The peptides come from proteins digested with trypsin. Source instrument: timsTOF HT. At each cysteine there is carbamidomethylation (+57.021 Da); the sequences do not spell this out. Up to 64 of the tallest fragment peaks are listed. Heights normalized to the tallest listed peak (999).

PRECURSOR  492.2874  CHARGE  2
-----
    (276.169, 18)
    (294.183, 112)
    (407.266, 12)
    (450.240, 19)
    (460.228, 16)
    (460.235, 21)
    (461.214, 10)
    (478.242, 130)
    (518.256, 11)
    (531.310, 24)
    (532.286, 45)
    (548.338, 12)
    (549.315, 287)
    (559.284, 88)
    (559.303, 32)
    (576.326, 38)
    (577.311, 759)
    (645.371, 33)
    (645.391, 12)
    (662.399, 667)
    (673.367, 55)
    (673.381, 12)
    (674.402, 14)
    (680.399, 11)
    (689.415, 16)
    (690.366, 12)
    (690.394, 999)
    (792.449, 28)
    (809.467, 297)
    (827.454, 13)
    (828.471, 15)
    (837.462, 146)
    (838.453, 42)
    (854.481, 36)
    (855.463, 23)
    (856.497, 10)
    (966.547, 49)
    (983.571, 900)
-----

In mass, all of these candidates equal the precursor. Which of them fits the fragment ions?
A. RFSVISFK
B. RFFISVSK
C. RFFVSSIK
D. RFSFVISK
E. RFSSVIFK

Final answer: E, RFSSVIFK.

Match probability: 0.99
Assignments:
m/z 690.39: b_6
m/z 983.57: p
m/z 577.31: b_5
m/z 662.40: a_6
m/z 809.47: a_7
m/z 549.32: a_5
m/z 837.46: b_7
m/z 478.24: b_4
m/z 294.18: y_2
m/z 673.37: b_6-17
m/z 559.30: b_5-18
m/z 276.17: y_2-18
m/z 460.23: b_4-18
m/z 407.27: y_3
m/z 680.40: y_6
m/z 461.21: b_4-17